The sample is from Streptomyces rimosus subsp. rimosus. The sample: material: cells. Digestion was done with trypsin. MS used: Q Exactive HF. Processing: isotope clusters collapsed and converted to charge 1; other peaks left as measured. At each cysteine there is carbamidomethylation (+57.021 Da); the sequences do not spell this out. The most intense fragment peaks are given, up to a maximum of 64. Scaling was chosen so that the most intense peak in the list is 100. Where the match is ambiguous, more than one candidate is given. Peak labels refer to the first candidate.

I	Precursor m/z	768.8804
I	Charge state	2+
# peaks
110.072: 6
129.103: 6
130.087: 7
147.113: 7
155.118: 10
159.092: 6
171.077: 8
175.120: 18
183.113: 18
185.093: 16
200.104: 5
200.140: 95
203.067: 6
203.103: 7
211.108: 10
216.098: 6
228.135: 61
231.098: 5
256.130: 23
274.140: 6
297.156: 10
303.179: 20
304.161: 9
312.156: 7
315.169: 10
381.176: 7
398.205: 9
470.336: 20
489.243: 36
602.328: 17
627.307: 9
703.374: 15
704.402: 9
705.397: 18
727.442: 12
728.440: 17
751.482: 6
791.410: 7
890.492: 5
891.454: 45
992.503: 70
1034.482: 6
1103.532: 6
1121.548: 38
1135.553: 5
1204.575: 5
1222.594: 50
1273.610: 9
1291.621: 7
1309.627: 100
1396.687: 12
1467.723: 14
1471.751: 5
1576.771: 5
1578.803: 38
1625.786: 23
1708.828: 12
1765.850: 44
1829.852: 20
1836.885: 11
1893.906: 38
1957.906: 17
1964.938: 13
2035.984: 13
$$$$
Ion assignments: y1 (175.120), internal TT-H2O (185.093), a2 (200.140), internal TT (203.103), b2-NH3 (211.108), b2 (228.135), internal TE (231.098), b3-H2O (297.156), y2 (303.179), b3 (315.169), b4-H2O (398.205), y4 (489.243), y5 (602.328), y6 (703.374), y8 (891.454), y9 (992.503), y10-H2O (1103.532), y10 (1121.548), y11-H2O (1204.575), y11 (1222.594), y12-H2O (1291.621), y12 (1309.627)
Ranked matches:
- NLSTETTSTIGEQR - 99%
Theoretical neutral mass: 1535.7427 Da
Precursor mass error: +2.3 ppm
Share of listed intensity explained: 55%
Bonds covered: 10 of 13
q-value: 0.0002
Source protein: Beta-lactamase hydrolase-like protein (blh, A0ABY3Z540)
Taxon: Streptomyces rimosus
Stretches of unproven order: N1-L2, T7-S8, G11-E12